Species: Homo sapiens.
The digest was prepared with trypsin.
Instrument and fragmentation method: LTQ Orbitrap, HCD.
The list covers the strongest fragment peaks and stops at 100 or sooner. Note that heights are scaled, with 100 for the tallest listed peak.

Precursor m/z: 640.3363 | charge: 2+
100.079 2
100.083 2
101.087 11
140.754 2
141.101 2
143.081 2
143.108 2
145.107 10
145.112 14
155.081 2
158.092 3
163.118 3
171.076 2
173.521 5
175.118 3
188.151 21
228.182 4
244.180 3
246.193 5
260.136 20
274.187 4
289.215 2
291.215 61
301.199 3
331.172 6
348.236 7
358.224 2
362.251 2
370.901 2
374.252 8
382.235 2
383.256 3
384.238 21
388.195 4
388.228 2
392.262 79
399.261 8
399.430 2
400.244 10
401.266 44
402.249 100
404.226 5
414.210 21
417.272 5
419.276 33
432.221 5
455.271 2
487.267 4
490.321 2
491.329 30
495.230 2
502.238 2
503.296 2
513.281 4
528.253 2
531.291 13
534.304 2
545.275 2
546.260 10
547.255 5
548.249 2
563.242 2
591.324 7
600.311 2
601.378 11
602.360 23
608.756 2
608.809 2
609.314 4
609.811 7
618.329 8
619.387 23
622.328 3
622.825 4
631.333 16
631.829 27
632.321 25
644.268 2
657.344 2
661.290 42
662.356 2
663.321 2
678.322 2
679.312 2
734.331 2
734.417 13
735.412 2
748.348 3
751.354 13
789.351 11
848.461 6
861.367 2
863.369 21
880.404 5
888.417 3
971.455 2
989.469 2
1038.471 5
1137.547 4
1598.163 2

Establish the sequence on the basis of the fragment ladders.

A precursor at m/z 640.3363 with charge 2+ means a neutral mass of 1278.658 Da.

Start at 19.018 (water plus a proton) and follow the y series from the C-terminus:
y1 291.215: +272.197 = K(+144.10)
y2 392.262: +101.047 = T
y3 491.329: +99.067 = V
y4 619.387: +128.058 = Q
y5 734.417: +115.030 = D
y6 848.461: +114.044 = N
Intact peptide (MH+) less the final y ion: 431.20 = an unresolved gap

With a proton (1.007) as the starting point, the b ladder from the N-terminus reads:
b1 260.136: +259.129 = D with the terminal +144.10
b2 331.172: +71.036 = A
b3 432.221: +101.049 = T
b4 546.260: +114.039 = N
b5 661.290: +115.030 = D
b6 789.351: +128.061 = Q
b7 888.417: +99.066 = V
b8 989.469: +101.052 = T
From the last b ion up to MH+ less water: 272.19 = K(+144.10)

This spectrum was matched to [iTRAQ4plex]-DATNDQVTK[iTRAQ4plex], which has a computed mass of 1278.666 Da.

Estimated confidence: confident, 99%
Interpreted peaks:
392.262 → y2
291.215 → y1
661.290 → b5
491.329 → y3
631.829 → parent-NH3^2
602.360 → y4-NH3
619.387 → y4
414.210 → b3-H2O
260.136 → b1
631.333 → parent-H2O^2
734.417 → y5
789.351 → b6
601.378 → y4-H2O
546.260 → b4
374.252 → y2-H2O
331.172 → b2
848.461 → y6
432.221 → b3
404.226 → a3
274.187 → y1-NH3
888.417 → b7
644.268 → b5-NH3
989.469 → b8
528.253 → b4-H2O
971.455 → b8-H2O